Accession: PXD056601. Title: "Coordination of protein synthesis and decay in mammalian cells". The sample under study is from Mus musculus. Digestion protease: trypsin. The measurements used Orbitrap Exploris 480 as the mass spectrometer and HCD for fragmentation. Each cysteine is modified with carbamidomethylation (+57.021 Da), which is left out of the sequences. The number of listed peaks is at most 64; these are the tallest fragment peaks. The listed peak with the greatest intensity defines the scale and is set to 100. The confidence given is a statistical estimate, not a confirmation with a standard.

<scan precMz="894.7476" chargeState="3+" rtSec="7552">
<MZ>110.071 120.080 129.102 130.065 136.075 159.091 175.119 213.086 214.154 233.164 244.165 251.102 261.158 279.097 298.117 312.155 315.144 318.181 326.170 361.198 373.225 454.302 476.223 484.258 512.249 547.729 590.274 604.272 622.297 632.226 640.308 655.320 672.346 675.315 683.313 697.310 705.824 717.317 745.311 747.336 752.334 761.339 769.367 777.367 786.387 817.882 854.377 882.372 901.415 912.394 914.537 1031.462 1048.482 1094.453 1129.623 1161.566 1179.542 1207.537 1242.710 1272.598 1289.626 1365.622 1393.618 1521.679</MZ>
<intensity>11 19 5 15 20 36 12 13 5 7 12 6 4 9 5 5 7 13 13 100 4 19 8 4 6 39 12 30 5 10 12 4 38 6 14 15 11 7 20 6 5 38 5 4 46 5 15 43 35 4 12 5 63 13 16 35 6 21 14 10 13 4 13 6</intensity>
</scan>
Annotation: 175.119 [y1 +R]; 361.198 [y2 +W]; 476.223 [y3 +D]; 672.346 [y5 +PV]; 786.387 [y6 +N]; 901.415 [y7 +D]; 1048.482 [y8 +F]; 1161.566 [y9 +I]; 1289.626 [y10 +Q]; 279.097 [b2 +YD]; 632.226 [b5 +TDH]; 745.311 [b6 +L]; 882.372 [b7 +H]; 1094.453 [b9 +PD]; 547.729 [b9²⁺]; 1207.537 [b10 +L]; 604.272 [b10²⁺]; 1393.618 [b11 +W]; 697.310 [b11²⁺]; 1521.679 [b12 +Q]; 761.339 [b12²⁺]; 817.882 [b13²⁺ +I]; 655.320 [y5-NH3]; 769.367 [y6-NH3]; 1031.462 [y8-NH3]; 1272.598 [y10-NH3]; 752.334 [b12-H2O²⁺]; 251.102 [a2]; 717.317 [a6]; 854.377 [a7]; 1179.542 [a10]; 1365.622 [a11]; 213.086 [int PD]; 312.155 [int PVD]; 315.144 [int WQ]; 326.170 [int PDL]; 512.249 [int PDLW]; 640.308 [int PDLWQ]; 110.071 [Imm-H]; 120.080 [Imm-F]; 136.075 [Imm-Y]; 159.091 [Imm-W]
Peptide call: YDTDHLHPDLWQIFDNPVDWR (0.99)
Modified residues: none; Elemental formula: C124H168N32O36; Calculated monoisotopic mass: 2681.2299 Da; Precursor mass error: -3.3 ppm; Explained intensity: 81%; Bonds covered: 15 of 20; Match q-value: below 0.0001; Protein's organism: Mus musculus; Measured neutral mass: 2681.221 Da; Residues the ladder does not order: Y1-D2, T3-H5, P8-D9, P17-V18
Probable co-eluting peptide: LFGMVLGSAPYTVPLPK [z=2] - 244.165 [y2]; 261.158 [b2]; 318.181 [b3]; 454.302 [y4]; 914.537 [y8]; 1129.623 [y11]; 1242.710 [y12]